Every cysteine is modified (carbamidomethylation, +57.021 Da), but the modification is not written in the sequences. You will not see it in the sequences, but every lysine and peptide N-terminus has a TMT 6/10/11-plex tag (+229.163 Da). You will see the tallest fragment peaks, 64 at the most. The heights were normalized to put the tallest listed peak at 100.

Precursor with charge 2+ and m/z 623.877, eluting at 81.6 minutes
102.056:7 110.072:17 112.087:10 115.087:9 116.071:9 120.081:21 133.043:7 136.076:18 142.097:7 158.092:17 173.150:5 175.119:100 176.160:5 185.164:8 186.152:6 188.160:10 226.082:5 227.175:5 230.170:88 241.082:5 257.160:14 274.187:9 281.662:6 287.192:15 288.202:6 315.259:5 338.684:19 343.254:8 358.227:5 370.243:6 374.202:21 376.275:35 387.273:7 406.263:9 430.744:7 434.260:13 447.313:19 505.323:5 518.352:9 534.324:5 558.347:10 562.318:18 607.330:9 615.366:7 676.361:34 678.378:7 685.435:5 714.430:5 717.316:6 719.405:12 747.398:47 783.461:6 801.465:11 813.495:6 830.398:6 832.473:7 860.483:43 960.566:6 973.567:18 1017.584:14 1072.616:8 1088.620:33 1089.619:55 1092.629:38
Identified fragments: y1+ 175.119 | y2+ 274.187 | y3+ 387.273 | y6+ 685.435 | y7+ 813.495 | y8+ 960.566 | b1+ 287.192 | b2+ 434.260 | b3+ 562.318 | b4+ 676.361 | b5+ 747.398 | b6+ 860.483 | b7+ 973.567 | y1-NH3+ 158.092 | y2-NH3+ 257.160 | y3-NH3+ 370.243 | a2+ 406.263 | a3+ 534.324 | a5+ 719.405 | precursor-NH3++ 615.366 | internal LL 227.175 | immonium R-NH3 112.087 | immonium F 120.081 | cleaved tag 230.170
Call: GFQNALLVR (confidence 50%); alternatively GFQNALIVR (confidence 50%)

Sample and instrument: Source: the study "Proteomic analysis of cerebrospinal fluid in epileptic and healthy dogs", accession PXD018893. The sample was sourced from Canis lupus familiaris. Sample details: material: cerebrospinal fluid. Proteolysis: trypsin. Mass spectrometer: Q Exactive Plus.